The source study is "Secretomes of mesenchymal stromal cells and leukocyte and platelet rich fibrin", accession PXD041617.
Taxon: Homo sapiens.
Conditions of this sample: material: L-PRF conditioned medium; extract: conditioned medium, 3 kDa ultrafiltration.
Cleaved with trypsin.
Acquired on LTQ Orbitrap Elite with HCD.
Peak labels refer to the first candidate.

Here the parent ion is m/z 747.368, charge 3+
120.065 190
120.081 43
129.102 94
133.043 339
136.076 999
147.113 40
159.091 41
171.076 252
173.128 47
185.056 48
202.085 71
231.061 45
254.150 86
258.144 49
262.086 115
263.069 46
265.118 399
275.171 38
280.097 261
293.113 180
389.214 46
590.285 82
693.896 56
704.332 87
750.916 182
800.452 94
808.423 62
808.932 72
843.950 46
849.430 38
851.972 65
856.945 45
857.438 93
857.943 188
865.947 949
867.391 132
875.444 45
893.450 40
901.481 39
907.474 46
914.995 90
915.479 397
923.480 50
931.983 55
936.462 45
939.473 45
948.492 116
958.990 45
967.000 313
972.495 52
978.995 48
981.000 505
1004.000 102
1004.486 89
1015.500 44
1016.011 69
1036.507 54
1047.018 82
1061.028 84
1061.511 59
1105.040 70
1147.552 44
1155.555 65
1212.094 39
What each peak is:
120.065	y1
280.097	y2
948.492	y16²⁺
231.061	b2
808.423	b14²⁺
865.947	b15²⁺
915.479	b16²⁺
981.000	b17²⁺
1061.028	b18²⁺
262.086	y2-H2O
856.945	b15-H2O²⁺
857.438	b15-NH3²⁺
972.495	b17-NH3²⁺
133.043	imm C(cam)
808.932	b14²⁺+i
857.943	b15-NH3²⁺+i
Match: DDNPNLPRLVRPEVDVMC(+57.02)T (0.90)
Modifications: carbamidomethylation on C18; Molecular formula: C93H154N28O32S2; Matched intensity: 42%; Cleavages seen: 7 of 18; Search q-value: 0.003; Taxon: Homo sapiens; Precursor neutral mass: 2239.082 Da; Specificity: one end was not made by the enzyme